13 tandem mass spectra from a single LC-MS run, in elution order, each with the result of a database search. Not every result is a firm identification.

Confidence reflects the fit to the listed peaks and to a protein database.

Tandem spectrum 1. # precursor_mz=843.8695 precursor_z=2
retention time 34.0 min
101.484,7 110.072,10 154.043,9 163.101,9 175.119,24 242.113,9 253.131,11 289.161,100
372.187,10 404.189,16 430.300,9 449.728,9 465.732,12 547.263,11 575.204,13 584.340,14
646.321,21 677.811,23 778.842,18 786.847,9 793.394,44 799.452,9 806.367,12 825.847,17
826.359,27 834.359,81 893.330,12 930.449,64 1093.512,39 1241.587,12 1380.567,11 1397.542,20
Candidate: ESDNFYHFK[+114.0429]DNR as its M+1 isotope (prob. 0.99)
Interpreted peaks:
175.119 → y1
289.161 → y2
404.189 → y3
646.321 → y4
793.394 → y5
930.449 → y6
465.732 → y6^2+
1093.512 → y7
547.263 → y7^2+
677.811 → y9^2+
778.842 → y11^2+
893.330 → b7
575.204 → b5-H2O
1380.567 → b10-NH3
834.359 → prec-H2O^2+
110.072 → imm(H)

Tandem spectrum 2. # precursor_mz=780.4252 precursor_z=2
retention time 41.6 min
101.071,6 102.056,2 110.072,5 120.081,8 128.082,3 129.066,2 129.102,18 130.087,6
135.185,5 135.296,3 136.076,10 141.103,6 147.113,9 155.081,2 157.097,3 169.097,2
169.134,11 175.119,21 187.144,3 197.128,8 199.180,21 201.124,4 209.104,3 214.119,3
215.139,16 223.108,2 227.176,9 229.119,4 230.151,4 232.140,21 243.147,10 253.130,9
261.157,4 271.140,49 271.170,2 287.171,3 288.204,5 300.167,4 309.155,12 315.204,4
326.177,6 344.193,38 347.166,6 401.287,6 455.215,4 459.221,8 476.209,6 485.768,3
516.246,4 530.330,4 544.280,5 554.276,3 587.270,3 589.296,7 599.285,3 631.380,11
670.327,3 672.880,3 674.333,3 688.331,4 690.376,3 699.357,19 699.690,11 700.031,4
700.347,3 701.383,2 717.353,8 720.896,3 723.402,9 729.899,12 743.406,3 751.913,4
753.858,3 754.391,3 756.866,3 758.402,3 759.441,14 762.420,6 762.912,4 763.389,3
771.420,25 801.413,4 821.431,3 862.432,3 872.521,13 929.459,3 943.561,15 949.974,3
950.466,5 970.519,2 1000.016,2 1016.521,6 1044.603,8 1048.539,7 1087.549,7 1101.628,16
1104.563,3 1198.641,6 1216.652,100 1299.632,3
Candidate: TK[+114.0429]N[+0.9840]GTALQTELIR (prob. 0.90)
Interpreted peaks:
175.119 → y1
288.204 → y2
401.287 → y3
530.330 → y4
631.380 → y5
759.441 → y6
872.521 → y7
943.561 → y8
1044.603 → y9
1101.628 → y10
1216.652 → y11
729.899 → y12^2+
344.193 → b2
459.221 → b3
516.246 → b4
688.331 → b6
801.413 → b7
929.459 → b8
1198.641 → y11-H2O
720.896 → y12-H2O^2+
599.285 → b5-H2O
771.420 → prec-H2O^2+
199.180 → internal LI-CO
227.176 → internal LI
101.071 → imm(Q)
102.056 → imm(E)

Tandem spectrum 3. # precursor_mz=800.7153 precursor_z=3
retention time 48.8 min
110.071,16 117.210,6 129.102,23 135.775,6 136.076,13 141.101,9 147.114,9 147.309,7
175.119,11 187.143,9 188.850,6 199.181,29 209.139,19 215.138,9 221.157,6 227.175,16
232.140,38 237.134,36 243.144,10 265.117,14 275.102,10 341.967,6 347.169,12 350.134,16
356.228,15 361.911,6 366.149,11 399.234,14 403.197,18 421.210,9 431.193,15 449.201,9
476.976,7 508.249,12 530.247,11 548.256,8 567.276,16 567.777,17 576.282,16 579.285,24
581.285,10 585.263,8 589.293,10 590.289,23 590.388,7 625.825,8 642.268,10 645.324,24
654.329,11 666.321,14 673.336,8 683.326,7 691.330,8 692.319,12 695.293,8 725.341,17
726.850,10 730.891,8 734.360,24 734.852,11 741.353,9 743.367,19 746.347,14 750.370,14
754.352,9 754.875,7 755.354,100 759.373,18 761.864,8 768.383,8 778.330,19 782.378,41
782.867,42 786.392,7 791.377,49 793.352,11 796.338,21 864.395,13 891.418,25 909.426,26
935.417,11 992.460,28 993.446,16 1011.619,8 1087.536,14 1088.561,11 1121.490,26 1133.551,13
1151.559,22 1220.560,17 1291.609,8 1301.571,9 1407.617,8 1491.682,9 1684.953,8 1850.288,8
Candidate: HVEAAASK[+114.0429]AEAVEGAATSDDDLK as its M+1 isotope (prob. 0.99)
Interpreted peaks:
147.114 → y1
692.319 → y6
793.352 → y7
864.395 → y8
935.417 → y9
992.460 → y10
1121.490 → y11
1220.560 → y12
1291.609 → y13
1491.682 → y15
746.347 → y15^2+
237.134 → b2
508.249 → b5
579.285 → b6
666.321 → b7
590.289 → b11^2+
768.383 → b15^2+
129.102 → y1-H2O
891.418 → b8-NH3
581.285 → b11-H2O^2+
759.373 → b15-H2O^2+
209.139 → a2
110.071 → imm(H)

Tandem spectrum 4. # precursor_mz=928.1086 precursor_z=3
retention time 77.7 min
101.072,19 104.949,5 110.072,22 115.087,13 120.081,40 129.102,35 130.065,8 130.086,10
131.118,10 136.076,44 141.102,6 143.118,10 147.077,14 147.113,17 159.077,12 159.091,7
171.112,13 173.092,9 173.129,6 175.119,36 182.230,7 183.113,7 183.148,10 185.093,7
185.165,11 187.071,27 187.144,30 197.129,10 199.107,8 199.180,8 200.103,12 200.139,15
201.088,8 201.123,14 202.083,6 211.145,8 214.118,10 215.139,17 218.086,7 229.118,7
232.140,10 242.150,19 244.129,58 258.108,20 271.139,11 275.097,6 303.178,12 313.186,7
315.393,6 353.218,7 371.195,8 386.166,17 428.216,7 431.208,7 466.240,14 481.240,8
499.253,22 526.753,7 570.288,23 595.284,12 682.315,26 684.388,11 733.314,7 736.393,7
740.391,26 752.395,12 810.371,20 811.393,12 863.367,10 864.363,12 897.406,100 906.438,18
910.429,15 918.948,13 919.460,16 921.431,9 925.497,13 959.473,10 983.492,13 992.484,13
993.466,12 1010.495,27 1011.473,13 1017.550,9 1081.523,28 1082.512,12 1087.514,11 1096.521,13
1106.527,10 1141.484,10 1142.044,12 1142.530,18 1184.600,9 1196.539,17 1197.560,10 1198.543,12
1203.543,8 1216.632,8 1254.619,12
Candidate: DAAQLALK[+114.0429]GMASADQDAISQSEYQR as its M+1 isotope (prob. 0.98)
Interpreted peaks:
175.119 → y1
303.178 → y2
466.240 → y3
595.284 → y4
682.315 → y5
810.371 → y6
897.406 → y7
1010.495 → y8
1081.523 → y9
1196.539 → y10
1106.527 → y19^2+
1142.044 → y20^2+
187.071 → b2
258.108 → b3
386.166 → b4
499.253 → b5
570.288 → b6
925.497 → b8
1184.600 → b11
992.484 → y8-H2O
993.466 → y8-NH3
481.240 → b5-H2O
1254.619 → b12-NH3
159.077 → a2
271.139 → internal AAQ
313.186 → internal AQL
428.216 → internal QDAI
431.208 → internal K[+114.0429]GM
101.072 → imm(Q)
136.076 → imm(Y)

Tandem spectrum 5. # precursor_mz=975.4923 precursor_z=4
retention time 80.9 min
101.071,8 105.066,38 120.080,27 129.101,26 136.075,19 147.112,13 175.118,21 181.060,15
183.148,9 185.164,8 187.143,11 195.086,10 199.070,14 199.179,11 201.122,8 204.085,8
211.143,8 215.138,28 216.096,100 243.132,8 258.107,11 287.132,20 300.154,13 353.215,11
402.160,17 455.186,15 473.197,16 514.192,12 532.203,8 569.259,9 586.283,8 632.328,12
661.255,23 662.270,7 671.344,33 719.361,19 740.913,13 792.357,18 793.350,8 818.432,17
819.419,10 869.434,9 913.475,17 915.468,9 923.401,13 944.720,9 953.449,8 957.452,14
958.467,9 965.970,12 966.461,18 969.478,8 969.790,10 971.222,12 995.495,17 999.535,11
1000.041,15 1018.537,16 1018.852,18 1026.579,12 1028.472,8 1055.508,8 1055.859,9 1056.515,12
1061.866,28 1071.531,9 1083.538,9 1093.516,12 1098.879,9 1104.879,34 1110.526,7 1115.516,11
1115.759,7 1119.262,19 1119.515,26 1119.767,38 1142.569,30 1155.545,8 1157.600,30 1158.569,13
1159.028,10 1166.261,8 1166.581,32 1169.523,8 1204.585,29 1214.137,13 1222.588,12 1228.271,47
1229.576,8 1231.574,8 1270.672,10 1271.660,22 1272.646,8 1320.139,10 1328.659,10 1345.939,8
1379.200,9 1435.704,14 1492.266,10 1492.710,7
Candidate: SQADALEEALDVDDLEADRKPEDLQLSIVSGEK[+114.0429]GK as its M+1 isotope (prob. 0.90); alternatively SQADALEEALDVDDLEADRKPEDLQ[+0.9840]LSIVSGEK[+114.0429]GK (prob. 0.05)
Interpreted peaks for the leading candidate:
147.112 → y1
632.328 → y5
719.361 → y6
818.432 → y7
1018.537 → y9
999.535 → y17^2+
1328.659 → y23^2+
1435.704 → y25^2+
1492.266 → y26^2+
1018.852 → y27^3+
1061.866 → y28^3+
1104.879 → y29^3+
1142.569 → y30^3+
1166.261 → y31^3+
1204.585 → y32^3+
1228.271 → y33^3+
216.096 → b2
287.132 → b3
402.160 → b4
473.197 → b5
586.283 → b6
1028.472 → b10
1320.139 → b24^2+
129.101 → y1-H2O
199.070 → b2-NH3
455.186 → b5-H2O
569.259 → b6-NH3
258.107 → internal ADA
300.154 → internal DAL
101.071 → imm(Q)
1000.041 → y17^2+ iso1

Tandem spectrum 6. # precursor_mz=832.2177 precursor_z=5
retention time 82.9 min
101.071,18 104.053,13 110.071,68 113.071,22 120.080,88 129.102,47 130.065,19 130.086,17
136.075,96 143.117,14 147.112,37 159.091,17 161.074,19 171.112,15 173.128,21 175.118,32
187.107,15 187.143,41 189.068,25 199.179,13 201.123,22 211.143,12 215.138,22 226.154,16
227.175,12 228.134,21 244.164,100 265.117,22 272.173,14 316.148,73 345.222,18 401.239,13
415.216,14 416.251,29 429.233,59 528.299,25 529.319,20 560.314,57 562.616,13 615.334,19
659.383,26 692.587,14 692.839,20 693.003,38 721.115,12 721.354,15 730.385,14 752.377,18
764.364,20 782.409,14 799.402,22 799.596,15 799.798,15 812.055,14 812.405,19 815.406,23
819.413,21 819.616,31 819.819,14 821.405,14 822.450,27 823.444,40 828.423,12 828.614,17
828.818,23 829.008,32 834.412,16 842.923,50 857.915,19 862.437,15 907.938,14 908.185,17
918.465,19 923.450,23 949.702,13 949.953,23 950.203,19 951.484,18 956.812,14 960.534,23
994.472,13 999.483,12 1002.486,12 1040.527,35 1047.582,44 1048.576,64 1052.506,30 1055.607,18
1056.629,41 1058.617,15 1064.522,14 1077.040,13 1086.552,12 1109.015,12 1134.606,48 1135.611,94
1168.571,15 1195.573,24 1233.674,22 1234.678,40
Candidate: YPNLK[+114.0429]GINFDLPHVIEDAPSHPGIEHVGGDM[+15.9949]FVSVPK as its M+1 isotope (prob. 0.80); alternatively YPNLK[+114.0429]GIN[+0.9840]FDLPHVIEDAPSHPGIEHVGGDM[+15.9949]FVSVPK (prob. 0.10)
Interpreted peaks for the leading candidate:
147.112 → y1
244.164 → y2
823.444 → y7
1052.506 → y10
842.923 → y16^2+
693.003 → y20^3+
812.055 → y23^3+
799.402 → y36^5+
730.385 → b5
812.405 → b13^2+
1040.527 → b17^2+
956.812 → b25^3+
1002.486 → b26^3+
129.102 → y1-H2O
130.086 → y1-NH3
226.154 → y2-H2O
659.383 → y6-NH3
834.412 → y16-NH3^2+
994.472 → y19-H2O^2+
828.423 → prec-H2O^5+
828.614 → prec-NH3^5+
104.053 → imm(M)
110.071 → imm(H)
120.080 → imm(F)
136.075 → imm(Y)
799.596 → y36^5+ iso1
799.798 → y36^5+ iso2
828.818 → prec-NH3^5+ iso1

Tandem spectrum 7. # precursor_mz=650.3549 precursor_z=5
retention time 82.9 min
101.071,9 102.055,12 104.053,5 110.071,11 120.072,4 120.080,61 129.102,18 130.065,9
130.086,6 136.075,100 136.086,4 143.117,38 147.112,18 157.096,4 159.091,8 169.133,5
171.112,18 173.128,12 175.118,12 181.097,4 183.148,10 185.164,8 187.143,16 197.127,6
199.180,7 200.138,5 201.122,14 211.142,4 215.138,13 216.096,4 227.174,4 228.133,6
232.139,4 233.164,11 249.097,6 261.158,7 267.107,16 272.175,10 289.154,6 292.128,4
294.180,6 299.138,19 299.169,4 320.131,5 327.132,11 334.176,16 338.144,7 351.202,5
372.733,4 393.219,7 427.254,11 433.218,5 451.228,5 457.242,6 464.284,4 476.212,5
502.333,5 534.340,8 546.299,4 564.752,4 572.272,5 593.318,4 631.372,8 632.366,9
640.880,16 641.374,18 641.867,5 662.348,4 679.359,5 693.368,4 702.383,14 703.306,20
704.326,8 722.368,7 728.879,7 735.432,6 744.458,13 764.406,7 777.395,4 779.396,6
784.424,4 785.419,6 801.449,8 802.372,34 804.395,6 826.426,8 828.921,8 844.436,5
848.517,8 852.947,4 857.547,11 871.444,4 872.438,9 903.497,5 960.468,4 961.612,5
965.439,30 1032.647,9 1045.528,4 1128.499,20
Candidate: VPYVGDKEPLSSLAAEYQSGSPILLEK[+114.0429]IK as its M+2 isotope (prob. 0.90)
Interpreted peaks:
147.112 → y1
502.333 → y3
631.372 → y4
744.458 → y5
372.733 → y5^2+
857.547 → y6
534.340 → y8^2+
197.127 → b2
593.318 → b11^2+
693.368 → b13^2+
728.879 → b14^2+
764.406 → b15^2+
828.921 → b16^2+
129.102 → y1-H2O
130.086 → y1-NH3
640.880 → y11-H2O^2+
641.374 → y11-NH3^2+
169.133 → a2
101.071 → imm(Q)
102.055 → imm(E)
136.075 → imm(Y)

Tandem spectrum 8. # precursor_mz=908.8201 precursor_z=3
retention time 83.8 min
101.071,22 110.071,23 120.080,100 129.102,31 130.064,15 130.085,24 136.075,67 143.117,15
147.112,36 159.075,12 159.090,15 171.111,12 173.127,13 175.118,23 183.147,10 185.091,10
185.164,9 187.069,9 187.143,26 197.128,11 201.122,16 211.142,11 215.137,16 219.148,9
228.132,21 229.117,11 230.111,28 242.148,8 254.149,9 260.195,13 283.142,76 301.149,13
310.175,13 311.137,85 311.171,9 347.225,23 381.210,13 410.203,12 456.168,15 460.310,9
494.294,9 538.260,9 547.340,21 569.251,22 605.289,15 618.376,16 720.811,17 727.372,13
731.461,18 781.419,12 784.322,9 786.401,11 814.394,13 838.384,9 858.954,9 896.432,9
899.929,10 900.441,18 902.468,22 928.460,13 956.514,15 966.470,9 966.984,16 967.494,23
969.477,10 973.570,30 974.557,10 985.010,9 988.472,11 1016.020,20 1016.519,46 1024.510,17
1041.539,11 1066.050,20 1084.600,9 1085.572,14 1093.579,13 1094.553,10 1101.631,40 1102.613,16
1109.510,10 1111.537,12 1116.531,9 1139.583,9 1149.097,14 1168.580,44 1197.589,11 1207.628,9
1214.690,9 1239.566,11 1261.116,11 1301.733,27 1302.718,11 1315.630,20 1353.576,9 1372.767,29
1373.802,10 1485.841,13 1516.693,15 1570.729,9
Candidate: FYVQSAGDQK[+114.0429]IASIQNQLASLSIK as its M+1 isotope (prob. 0.98)
Interpreted peaks:
147.112 → y1
260.195 → y2
347.225 → y3
460.310 → y4
547.340 → y5
618.376 → y6
731.461 → y7
973.570 → y9
1214.690 → y11
1301.733 → y12
1372.767 → y13
1485.841 → y14
1093.579 → y20^2+
311.137 → b2
410.203 → b3
538.260 → b4
129.102 → y1-H2O
130.085 → y1-NH3
1084.600 → y10-NH3
1149.097 → y21-NH3^2+
988.472 → b17-NH3^2+
283.142 → a2
902.468 → prec-H2O^3+
159.075 → internal SA
173.127 → internal SI-CO
201.122 → internal SI
228.132 → internal VQ
242.148 → internal IQ
101.071 → imm(Q)
120.080 → imm(F)
136.075 → imm(Y)

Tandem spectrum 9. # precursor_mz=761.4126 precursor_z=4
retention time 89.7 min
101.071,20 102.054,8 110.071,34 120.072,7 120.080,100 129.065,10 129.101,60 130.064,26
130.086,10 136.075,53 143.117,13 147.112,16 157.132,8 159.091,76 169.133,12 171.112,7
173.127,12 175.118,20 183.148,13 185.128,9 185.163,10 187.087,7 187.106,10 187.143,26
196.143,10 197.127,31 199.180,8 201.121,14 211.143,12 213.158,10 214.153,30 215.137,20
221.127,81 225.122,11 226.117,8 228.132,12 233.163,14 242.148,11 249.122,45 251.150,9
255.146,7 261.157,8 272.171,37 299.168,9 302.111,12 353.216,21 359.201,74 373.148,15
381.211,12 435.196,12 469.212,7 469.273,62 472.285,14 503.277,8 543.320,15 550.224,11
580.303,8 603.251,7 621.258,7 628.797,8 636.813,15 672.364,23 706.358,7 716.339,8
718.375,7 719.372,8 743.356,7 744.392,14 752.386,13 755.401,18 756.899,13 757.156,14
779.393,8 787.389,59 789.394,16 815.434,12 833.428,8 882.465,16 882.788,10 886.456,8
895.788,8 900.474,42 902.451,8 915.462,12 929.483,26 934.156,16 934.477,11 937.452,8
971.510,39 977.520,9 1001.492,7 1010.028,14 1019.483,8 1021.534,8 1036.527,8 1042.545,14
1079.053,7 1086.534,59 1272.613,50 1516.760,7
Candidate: QIGVFLDLHFINKPEFTLNAFQPPQK as its M+1 isotope (prob. 0.90)
Interpreted peaks:
147.112 → y1
469.273 → y4
744.392 → y6
815.434 → y7
929.483 → y8
1042.545 → y9
1516.760 → y13
1010.028 → y17^2+
719.372 → y18^3+
934.156 → y24^3+
242.148 → b2
299.168 → b3
129.101 → y1-H2O
130.086 → y1-NH3
580.303 → y5-NH3
225.122 → b2-NH3
381.211 → b4-NH3
755.401 → b7-H2O
503.277 → b9-H2O^2+
101.071 → a1
214.153 → a2
756.899 → prec-NH3^4+
102.054 → imm(E)
110.071 → imm(H)
120.080 → imm(F)
757.156 → prec-NH3^4+ iso1

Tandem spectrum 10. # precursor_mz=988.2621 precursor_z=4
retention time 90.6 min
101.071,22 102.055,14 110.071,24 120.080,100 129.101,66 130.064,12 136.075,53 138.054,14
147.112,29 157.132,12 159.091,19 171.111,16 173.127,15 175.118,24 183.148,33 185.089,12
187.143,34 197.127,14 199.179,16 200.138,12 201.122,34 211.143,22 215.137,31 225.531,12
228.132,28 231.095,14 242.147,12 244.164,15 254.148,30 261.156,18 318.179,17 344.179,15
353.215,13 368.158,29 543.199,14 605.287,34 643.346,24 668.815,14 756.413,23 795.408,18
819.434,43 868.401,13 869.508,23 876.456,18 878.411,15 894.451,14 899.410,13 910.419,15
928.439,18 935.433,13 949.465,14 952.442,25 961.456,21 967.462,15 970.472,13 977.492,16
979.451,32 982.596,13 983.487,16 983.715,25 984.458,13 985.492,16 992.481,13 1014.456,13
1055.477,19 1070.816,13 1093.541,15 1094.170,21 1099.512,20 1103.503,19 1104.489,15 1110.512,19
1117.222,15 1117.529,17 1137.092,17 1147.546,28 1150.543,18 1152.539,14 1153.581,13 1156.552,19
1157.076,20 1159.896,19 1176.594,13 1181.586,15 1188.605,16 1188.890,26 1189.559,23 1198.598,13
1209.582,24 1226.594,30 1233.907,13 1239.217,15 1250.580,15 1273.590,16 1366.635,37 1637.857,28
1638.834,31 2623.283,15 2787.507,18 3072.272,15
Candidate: GLK[+114.0429]EEFEEHAEKVNTLTELPSNEDLLILYGLYK as its M+1 isotope (prob. 0.50); alternatively GLKEEFEEHAEK[+114.0429]VNTLTELPSNEDLLILYGLYK as its M+1 isotope (prob. 0.10)
Interpreted peaks for the leading candidate:
147.112 → y1
643.346 → y5
756.413 → y6
869.508 → y7
982.596 → y8
1637.857 → y14
819.434 → y14^2+
1093.541 → y28^3+
171.111 → b2
928.439 → b15^2+
1156.552 → b19^2+
129.101 → y1-H2O
1147.546 → b19-H2O^2+
983.487 → prec-H2O^4+
344.179 → internal LTE
543.199 → internal PSNED
102.055 → imm(E)
110.071 → imm(H)
120.080 → imm(F)
136.075 → imm(Y)

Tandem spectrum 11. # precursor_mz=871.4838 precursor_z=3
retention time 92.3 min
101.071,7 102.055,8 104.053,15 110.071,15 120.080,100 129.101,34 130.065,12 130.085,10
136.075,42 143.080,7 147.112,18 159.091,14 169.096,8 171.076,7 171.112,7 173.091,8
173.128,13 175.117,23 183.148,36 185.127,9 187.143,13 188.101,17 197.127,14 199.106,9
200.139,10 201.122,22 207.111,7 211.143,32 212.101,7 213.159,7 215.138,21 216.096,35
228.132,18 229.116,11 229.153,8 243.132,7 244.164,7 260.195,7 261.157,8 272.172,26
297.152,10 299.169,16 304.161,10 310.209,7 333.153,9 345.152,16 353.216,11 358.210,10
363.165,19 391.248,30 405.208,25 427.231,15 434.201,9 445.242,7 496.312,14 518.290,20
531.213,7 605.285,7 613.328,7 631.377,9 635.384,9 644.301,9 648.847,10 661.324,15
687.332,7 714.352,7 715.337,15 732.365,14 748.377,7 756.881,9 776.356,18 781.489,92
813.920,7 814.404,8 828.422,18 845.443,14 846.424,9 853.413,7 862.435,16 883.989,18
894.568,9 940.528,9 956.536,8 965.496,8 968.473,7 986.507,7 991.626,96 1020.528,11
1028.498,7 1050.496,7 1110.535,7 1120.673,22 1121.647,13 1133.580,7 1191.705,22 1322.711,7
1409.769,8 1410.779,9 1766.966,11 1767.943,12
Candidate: NTFANLALPLFSMAEPLPPK[+114.0429]VVK as its M+1 isotope (prob. 0.99)
Interpreted peaks:
147.112 → y1
173.128 → y3^2+
781.489 → y6
391.248 → y6^2+
894.568 → y7
991.626 → y8
496.312 → y8^2+
1120.673 → y9
1191.705 → y10
1409.769 → y12
1766.966 → y15
883.989 → y15^2+
940.528 → y16^2+
216.096 → b2
363.165 → b3
434.201 → b4
661.324 → b6
732.365 → b7
845.443 → b8
129.101 → y1-H2O
130.085 → y1-NH3
229.153 → y2-NH3
345.152 → b3-H2O
531.213 → b5-NH3
644.301 → b6-NH3
714.352 → b7-H2O
715.337 → b7-NH3
828.422 → b8-NH3
188.101 → a2
183.148 → internal LP-CO
185.127 → internal LA
200.139 → internal NL-CO
211.143 → internal LP
228.132 → internal NL
261.157 → internal LF
299.169 → internal ANL
333.153 → internal FAN
358.210 → internal PLF
445.242 → internal PLFS
635.384 → internal PPK[+114.0429]VV
102.055 → imm(E)
104.053 → imm(M)
120.080 → imm(F)
1410.779 → y12 iso1

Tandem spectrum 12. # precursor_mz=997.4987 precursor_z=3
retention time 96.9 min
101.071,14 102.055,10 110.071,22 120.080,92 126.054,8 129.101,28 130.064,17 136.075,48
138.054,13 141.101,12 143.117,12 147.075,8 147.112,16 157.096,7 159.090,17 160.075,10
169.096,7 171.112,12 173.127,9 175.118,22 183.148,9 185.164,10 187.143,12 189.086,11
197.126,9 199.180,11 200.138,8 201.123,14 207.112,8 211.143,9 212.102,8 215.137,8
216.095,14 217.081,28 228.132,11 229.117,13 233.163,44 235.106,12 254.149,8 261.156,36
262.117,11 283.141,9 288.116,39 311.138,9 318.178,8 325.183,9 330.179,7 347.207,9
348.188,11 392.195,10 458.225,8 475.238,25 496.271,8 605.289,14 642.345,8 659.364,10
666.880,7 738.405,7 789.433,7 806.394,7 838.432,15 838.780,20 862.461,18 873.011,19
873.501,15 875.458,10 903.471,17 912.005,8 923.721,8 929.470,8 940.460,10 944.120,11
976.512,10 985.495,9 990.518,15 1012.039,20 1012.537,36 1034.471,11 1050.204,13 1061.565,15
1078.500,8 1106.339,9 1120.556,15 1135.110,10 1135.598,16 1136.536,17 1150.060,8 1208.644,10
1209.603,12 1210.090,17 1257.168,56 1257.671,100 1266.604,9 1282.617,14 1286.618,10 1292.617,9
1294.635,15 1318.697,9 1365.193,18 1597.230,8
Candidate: SEALGLFYLDLQNELYESPFAIYHR as its M+2 isotope (prob. 0.95)
Interpreted peaks:
175.118 → y1
475.238 → y3
659.364 → y5
330.179 → y5^2+
903.471 → y7
990.518 → y8
1282.617 → y10
940.460 → y15^2+
1209.603 → y19^2+
1294.635 → y21^2+
217.081 → b2
288.116 → b3
458.225 → b5
642.345 → y5-NH3
976.512 → b9-H2O
189.086 → a2
318.178 → internal GLF
348.188 → internal AIY
101.071 → imm(Q)
102.055 → imm(E)
110.071 → imm(H)
120.080 → imm(F)
136.075 → imm(Y)

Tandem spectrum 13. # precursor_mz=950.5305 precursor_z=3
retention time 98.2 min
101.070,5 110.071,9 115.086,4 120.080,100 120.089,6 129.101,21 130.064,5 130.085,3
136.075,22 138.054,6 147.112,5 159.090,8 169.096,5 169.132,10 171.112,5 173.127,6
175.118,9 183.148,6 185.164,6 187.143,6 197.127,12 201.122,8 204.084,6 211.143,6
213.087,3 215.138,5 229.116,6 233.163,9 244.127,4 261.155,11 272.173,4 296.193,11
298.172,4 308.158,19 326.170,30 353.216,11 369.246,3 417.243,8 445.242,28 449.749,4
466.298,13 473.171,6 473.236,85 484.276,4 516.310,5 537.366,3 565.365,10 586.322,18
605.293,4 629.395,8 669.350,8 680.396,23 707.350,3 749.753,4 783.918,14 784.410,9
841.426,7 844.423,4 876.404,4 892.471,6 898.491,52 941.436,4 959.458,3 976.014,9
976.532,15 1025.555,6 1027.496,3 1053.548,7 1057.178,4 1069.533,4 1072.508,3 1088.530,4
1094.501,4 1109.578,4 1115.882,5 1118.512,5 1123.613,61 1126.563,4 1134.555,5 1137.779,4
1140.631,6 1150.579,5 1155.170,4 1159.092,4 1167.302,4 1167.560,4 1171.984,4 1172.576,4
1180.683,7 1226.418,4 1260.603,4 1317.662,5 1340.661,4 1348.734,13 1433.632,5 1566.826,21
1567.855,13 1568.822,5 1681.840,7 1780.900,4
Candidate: Q[+0.9840]TIFLPVVGLVDPDTLK[+114.0429]PGDLVGVNK (prob. 0.90)
Interpreted peaks:
147.112 → y1
261.155 → y2
417.243 → y4
516.310 → y5
629.395 → y6
898.491 → y9
449.749 → y9^2+
1140.631 → y10
1566.826 → y14
783.918 → y14^2+
1681.840 → y15
841.426 → y15^2+
1780.900 → y16
976.014 → y18^2+
1025.555 → y19^2+
1123.613 → y21^2+
976.532 → b17^2+
1053.548 → b19^2+
129.101 → y1-H2O
130.085 → y1-NH3
244.127 → y2-NH3
784.410 → y8-NH3
213.087 → b2-H2O
326.170 → b3-H2O
473.236 → b4-H2O
586.322 → b5-H2O
1159.092 → b21-NH3^2+
169.132 → internal PV-CO
171.112 → internal GL
183.148 → internal LP-CO
187.143 → internal TI-CO
197.127 → internal PV
201.122 → internal DL-CO
211.143 → internal LP
215.138 → internal TI
229.116 → internal DL
296.193 → internal PVV
353.216 → internal PVVG
369.246 → internal VVGL
466.298 → internal PVVGL
565.365 → internal PVVGLV
669.350 → internal PDTLK[+114.0429]
120.080 → imm(F)

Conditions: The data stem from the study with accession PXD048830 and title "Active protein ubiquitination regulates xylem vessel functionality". The sample comes from Arabidopsis thaliana. Recorded for this sample: material: seedling; treatment: dexamethasone (DEX); dose: 10 uM; time: 6 h; medium: Murashige and Skoog medium; extract: ubiquitin remnant (K-ε-GG) peptide immunoprecipitation. Proteins were subjected to digestion with trypsin. Setup: Q Exactive Plus, HCD.